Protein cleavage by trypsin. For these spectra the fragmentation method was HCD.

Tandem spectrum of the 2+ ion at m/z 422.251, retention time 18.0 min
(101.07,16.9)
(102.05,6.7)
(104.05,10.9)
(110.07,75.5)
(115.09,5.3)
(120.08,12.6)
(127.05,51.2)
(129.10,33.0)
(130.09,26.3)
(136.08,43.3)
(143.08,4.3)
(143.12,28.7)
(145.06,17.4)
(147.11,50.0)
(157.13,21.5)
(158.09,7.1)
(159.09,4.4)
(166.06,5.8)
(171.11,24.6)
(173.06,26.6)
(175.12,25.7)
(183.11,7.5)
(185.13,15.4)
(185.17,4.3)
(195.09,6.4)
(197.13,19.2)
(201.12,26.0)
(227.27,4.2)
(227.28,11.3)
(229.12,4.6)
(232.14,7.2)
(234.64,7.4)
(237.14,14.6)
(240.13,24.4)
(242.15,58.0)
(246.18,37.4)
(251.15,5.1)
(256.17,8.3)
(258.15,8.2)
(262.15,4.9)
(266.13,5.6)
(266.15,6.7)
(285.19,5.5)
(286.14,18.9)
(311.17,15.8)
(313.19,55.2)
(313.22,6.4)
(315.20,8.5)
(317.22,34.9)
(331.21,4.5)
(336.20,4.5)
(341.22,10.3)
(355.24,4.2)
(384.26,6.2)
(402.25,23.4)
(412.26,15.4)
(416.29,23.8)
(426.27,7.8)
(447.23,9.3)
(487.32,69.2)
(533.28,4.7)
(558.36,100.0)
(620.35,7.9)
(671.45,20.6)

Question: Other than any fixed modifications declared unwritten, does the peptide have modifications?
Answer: Modifications to report: none.

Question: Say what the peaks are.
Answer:
- y(1)-18, 129.10
- y(1)-17, 130.09
- a(2), 145.06
- y(1), 147.11
- b(2), 173.06
- internal AAV, 242.15
- y(2), 246.18
- internal LAA, 256.17
- a(3), 258.15
- b(3), 286.14
- internal AAVA, 313.19
- y(3), 317.22
- internal AVAV, 341.22
- internal LAAV, 355.24
- y(4), 416.29
- y(5), 487.32
- y(6), 558.36
- y(7), 671.45

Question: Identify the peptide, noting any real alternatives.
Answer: {"GDLAAVAVK": "very high, 99%"}

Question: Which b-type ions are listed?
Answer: b2 and b3.

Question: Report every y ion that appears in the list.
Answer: y1, y2, y3, y4, y5, y6 and y7.

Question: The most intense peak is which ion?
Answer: m/z 558.36: y(6), the last 6 residues (AAVAVK), charge 1+.

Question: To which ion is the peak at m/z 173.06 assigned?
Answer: m/z 173.06 corresponds to b(2), i.e. the first 2 residues (GD), charge 1+.